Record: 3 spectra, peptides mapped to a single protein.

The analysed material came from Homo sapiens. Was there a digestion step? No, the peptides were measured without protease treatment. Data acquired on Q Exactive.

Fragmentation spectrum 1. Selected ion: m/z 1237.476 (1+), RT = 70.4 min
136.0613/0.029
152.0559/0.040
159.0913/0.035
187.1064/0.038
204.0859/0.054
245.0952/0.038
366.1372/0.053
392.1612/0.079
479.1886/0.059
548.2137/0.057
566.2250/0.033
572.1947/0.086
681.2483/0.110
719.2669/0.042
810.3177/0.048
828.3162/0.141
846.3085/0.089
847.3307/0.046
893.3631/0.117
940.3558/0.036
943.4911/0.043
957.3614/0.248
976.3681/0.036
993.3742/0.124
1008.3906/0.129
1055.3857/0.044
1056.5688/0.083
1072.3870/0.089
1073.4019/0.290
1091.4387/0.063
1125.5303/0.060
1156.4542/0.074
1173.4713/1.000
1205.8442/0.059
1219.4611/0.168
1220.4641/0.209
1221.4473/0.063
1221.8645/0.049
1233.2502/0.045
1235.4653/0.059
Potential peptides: {"M(ox)PFSSDFEDF": "confident, 99%"}
Assignments:
m/z 245.10: b2
m/z 392.16: b3
m/z 479.19: b4
m/z 548.21: b5-18
m/z 566.23: b5
m/z 681.25: b6
m/z 810.32: b7-18
m/z 828.32: b7
m/z 846.31: y7
m/z 893.36: b8-64
m/z 957.36: b8
m/z 993.37: y8
m/z 1008.39: b9-64
m/z 1072.39: b9
m/z 1173.47: precursor-64
m/z 1219.46: precursor-18
m/z 1220.46: precursor-18 iso1

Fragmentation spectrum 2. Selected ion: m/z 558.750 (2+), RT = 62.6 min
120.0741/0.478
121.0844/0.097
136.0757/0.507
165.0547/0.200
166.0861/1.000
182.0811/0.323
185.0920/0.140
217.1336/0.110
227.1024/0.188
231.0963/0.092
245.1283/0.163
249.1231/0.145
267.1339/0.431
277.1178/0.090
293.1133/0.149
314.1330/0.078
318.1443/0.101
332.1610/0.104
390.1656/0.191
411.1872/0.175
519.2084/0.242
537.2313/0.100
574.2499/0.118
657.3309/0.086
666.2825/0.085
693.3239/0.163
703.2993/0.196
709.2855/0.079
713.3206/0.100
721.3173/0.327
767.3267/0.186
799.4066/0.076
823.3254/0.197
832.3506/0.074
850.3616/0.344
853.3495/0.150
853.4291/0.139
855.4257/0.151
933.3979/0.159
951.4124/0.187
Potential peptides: {"FPSPEYETF": "confident, 98%"}
Assignments:
m/z 136.08: immonium Y
m/z 166.09: y1
m/z 185.09: int. PS
m/z 217.13: a2
m/z 227.10: int. PE
m/z 231.10: int. ET
m/z 245.13: b2
m/z 249.12: y2-18
m/z 267.13: y2
m/z 293.11: int. EY
m/z 314.13: int. SPE
m/z 332.16: b3
m/z 390.17: int. PEY
m/z 411.19: int. PSPE
m/z 519.21: int. PEYE
m/z 574.25: int. PSPEY
m/z 693.32: a6
m/z 721.32: b6
m/z 767.33: y6-18
m/z 832.35: b7-18
m/z 850.36: b7
m/z 933.40: b8-18
m/z 951.41: b8

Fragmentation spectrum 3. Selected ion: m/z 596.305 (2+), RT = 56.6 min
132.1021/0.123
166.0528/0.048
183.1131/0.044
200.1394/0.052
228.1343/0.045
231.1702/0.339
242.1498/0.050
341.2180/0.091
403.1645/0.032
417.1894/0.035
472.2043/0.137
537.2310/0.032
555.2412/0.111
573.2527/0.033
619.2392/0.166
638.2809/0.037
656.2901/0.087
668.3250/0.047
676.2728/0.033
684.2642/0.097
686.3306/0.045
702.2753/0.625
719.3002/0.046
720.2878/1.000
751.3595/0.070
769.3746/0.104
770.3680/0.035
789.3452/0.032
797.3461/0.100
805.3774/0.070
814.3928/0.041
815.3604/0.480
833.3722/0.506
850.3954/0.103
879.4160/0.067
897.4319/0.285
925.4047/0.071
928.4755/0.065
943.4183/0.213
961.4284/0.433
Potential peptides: {"M(ox)PGTTDTIQVL": "confident, 99%"}
Assignments:
m/z 132.10: y1
m/z 200.14: int. QV-28
m/z 228.13: int. QV
m/z 231.17: y2
m/z 242.15: int. IQ
m/z 341.22: y3-18
m/z 403.16: b4
m/z 472.20: int. PGTTD
m/z 555.24: b6-64
m/z 573.25: int. PGTTDT
m/z 619.24: b6
m/z 656.29: b7-64
m/z 702.28: b7-18
m/z 720.29: b7
m/z 769.37: b8-64
m/z 805.38: a8
m/z 815.36: b8-18
m/z 833.37: b8
m/z 897.43: b9-64
m/z 943.42: b9-18
m/z 961.43: b9

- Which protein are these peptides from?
  Endoribonuclease Dicer (DICER1, Q9UPY3).